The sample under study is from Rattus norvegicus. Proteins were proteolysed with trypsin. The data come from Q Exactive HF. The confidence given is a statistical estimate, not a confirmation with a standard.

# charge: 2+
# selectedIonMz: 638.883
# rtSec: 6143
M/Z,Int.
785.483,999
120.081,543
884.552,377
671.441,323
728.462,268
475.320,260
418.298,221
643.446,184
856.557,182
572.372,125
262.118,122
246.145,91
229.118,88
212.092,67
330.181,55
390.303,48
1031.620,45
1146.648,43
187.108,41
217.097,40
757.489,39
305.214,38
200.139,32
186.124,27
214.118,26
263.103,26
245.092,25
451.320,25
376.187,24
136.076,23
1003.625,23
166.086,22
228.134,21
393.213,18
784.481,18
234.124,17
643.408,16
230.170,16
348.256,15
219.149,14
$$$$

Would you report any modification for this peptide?
Yes. Reportable: a TMTpro tag on the N-terminus.

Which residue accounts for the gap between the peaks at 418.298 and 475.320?
The separation is 57.022, consistent with glycine (G) at residue mass 57.021.

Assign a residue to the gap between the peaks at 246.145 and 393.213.
Gap 147.068: phenylalanine (F), residue mass 147.068.

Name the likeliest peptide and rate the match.
[TMTpro]-LGPVGGVFNL
Certainty: 0.99
Not ruled out: none

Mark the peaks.
- y2+, 246.145
- y3+, 393.213
- b1+, 418.298
- b2+, 475.320
- b3+, 572.372
- b4+, 671.441
- b5+, 728.462
- b6+, 785.483
- b7+, 884.552
- b8+, 1031.620
- y2-H2O+, 228.134
- y2-NH3+, 229.118
- y3-NH3+, 376.187
- a1+, 390.303
- a4+, 643.446
- a6+, 757.489
- a7+, 856.557
- a8+, 1003.625
- int VGG, 214.118
- int FN-CO, 234.124
- int FN, 262.118
- imm. F, 120.081
- whole tag, 305.214

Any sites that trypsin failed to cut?
Missed cleavages: none.

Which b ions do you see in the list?
b1, b2, b3, b4, b5, b6, b7 and b8.